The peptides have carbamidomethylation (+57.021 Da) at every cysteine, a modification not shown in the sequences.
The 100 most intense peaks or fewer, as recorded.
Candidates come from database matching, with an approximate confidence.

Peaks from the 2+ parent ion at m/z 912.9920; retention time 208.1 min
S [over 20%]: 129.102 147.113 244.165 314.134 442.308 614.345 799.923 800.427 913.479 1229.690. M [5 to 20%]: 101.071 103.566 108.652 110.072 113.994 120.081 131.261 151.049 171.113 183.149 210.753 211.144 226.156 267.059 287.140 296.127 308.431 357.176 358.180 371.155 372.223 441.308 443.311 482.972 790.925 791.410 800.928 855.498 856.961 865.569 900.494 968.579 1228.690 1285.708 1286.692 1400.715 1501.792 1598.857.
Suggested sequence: [Acetyl]-ALPTDGPYLQILEQPK - 0.99
Modifications: acetylation on the N-terminus | Calculated monoisotopic mass: 1823.9669 Da | Intensity explained: 60% | Backbone bonds with an ion: 11 of 15 | Protein match: Nuclear factor NF-kappa-B p105 subunit (NFKB1, P19838) | Position in protein: 36-51 | Neutral mass: 1823.969 Da | Residues whose order the peaks leave open: A1-L2, P7-Y8, Q10-I11, L12-E13
Peak assignments: 800.427: y14(2+) isotope, 799.923: y14(2+), 244.165: y2, 314.134: PTD internal, 614.345: y5, 147.113: y1, 129.102: y1-18, 371.155: PTDG internal, 1285.708: y11, 800.928: y14(2+) 2nd isotope, 968.579: y8, 1501.792: y13, 1228.690: y10, 1400.715: y12, 855.498: y7, 372.223: y3, 1598.857: y14, 226.156: y2-18, 791.410: y14-17(2+), 790.925: y14-18(2+), 101.071: Q immonium

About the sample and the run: This sample is of Homo sapiens origin. Sample conditions: method: Q Exactive, LC-MS/MS. Fragmentation | HCD.